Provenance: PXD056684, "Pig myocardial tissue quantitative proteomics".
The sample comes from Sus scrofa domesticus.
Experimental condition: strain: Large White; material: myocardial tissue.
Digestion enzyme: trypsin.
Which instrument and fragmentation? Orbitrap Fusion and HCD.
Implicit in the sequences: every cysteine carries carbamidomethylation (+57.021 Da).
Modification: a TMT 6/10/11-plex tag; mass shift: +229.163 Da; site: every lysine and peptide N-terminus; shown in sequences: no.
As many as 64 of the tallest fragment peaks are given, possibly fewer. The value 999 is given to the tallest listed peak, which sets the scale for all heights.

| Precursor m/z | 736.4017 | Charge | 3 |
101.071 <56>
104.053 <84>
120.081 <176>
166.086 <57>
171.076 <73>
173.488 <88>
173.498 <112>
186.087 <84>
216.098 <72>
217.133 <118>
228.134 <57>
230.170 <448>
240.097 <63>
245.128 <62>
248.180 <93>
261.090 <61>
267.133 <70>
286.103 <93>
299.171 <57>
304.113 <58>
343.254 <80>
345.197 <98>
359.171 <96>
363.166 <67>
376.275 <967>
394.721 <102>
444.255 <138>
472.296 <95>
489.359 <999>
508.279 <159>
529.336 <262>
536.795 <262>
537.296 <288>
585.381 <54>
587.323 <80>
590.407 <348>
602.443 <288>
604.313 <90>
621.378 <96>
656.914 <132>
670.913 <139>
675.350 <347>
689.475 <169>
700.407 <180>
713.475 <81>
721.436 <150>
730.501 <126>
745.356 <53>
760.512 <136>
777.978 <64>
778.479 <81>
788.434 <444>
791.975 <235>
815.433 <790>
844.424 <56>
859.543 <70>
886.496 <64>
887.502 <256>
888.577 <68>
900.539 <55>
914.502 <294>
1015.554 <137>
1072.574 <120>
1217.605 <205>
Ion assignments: y1 376.275, y2 489.359, y3 602.443, y4 730.501, y5 859.543, b1 343.254, b2 472.296, b3 585.381, b4 700.407, b5 815.433, b6 914.502, b7 1015.554, b9 1217.605, y4-NH3 713.475, internal ME 261.090, internal TSN(+0.98)-H2O 286.103, internal TSN(+0.98) 304.113, immonium Q 101.071, immonium M 104.053, intact tag 230.170
Rank 1: LELDDVTSN(+0.98)MEQIIK (confidence 95%)
Formula: C90[13C]8H165N19[15N]2O33S
Calculated monoisotopic mass: 2206.1808 Da
Precursor mass error: +1.1 ppm
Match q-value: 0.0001
Precursor neutral mass: 2206.183 Da